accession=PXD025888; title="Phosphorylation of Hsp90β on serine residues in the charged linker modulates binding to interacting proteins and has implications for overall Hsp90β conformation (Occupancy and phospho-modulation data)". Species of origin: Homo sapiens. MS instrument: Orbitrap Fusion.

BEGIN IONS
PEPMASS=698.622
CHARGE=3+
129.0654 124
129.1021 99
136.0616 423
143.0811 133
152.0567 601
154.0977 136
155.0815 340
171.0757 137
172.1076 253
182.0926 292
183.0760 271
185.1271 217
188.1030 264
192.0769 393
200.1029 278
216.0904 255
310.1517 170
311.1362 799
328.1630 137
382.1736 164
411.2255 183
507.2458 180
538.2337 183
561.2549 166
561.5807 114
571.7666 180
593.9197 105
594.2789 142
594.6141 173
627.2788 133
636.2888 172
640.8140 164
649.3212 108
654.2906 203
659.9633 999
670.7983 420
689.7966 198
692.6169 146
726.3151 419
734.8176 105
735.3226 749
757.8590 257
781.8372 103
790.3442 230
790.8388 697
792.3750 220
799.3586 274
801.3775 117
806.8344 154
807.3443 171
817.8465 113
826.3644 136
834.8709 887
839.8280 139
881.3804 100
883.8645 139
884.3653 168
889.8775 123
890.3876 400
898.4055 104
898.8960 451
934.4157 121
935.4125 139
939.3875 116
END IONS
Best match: QAQAQES[Phospho]EEEEESR[Label:13C(6)15N(4)]STR[Label:13C(6)15N(4)], 95%
Modifications: phosphorylation on S7, a heavy SILAC label on R14 and a heavy SILAC label on R17
Chemical formula: C64[13C]12H125N18[15N]8O40P
Calculated mass: 2092.8449 Da
Taxon: Homo sapiens
Matched peaks:
y14-98^2+: 834.8709
b3-17: 311.1362
y12-98^2+: 735.3226
y15-98^2+: 898.8960
y11-98^2+: 670.7983
b2-18: 182.0926
b2: 200.1029
y13-98^2+: 799.3586
b2-17: 183.0760
a2: 172.1076
y1: 185.1271
y9^2+: 571.7666
y8^2+: 507.2458
y10^2+: 636.2888
b3-18: 310.1517
y14^2+ isotope: 884.3653
b4-17: 382.1736
p-18^3+: 692.6169
y13-17^2+: 839.8280
y14^2+: 883.8645
b3: 328.1630
y10-18^2+: 627.2788
y16-98^2+: 934.4157